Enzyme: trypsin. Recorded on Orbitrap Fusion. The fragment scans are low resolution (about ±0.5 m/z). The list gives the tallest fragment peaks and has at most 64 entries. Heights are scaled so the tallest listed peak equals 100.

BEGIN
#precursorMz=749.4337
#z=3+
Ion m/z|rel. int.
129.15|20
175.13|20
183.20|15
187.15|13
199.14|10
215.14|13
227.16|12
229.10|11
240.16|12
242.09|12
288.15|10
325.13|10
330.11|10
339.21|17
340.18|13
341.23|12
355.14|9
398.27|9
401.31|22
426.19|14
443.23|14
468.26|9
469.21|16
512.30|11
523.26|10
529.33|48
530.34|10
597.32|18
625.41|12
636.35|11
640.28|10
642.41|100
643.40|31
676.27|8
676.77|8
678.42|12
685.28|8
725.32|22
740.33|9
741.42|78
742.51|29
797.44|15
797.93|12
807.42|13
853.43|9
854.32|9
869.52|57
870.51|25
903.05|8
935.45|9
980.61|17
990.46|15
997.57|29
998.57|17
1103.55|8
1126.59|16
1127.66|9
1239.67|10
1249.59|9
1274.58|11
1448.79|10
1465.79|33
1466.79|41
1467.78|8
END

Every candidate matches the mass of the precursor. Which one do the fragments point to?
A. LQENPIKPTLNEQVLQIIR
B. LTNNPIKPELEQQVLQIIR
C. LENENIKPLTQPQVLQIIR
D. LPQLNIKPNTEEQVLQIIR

B.

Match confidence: high, 99%
Annotation:
175.13 → y1
187.15 → a2
215.14 → b2
288.15 → y2
401.31 → y3
426.19 → b4-NH3
443.23 → b4
512.30 → y4-NH3 or a5
523.26 → b5-NH3
529.33 → y4
530.34 → y4 iso1
625.41 → b11++ or y5-NH3
636.35 → b6-NH3
640.28 → y16+++
642.41 → y5
643.40 → y5 iso1
685.28 → y11++
741.42 → y6
742.51 → y6 iso1
797.44 → y13++
854.32 → y14++
869.52 → y7
870.51 → y7 iso1
997.57 → y8
998.57 → y8 iso1
1126.59 → y9
1127.66 → y9 iso1
1239.67 → y10
1249.59 → b11
1448.79 → y12-NH3
1465.79 → y12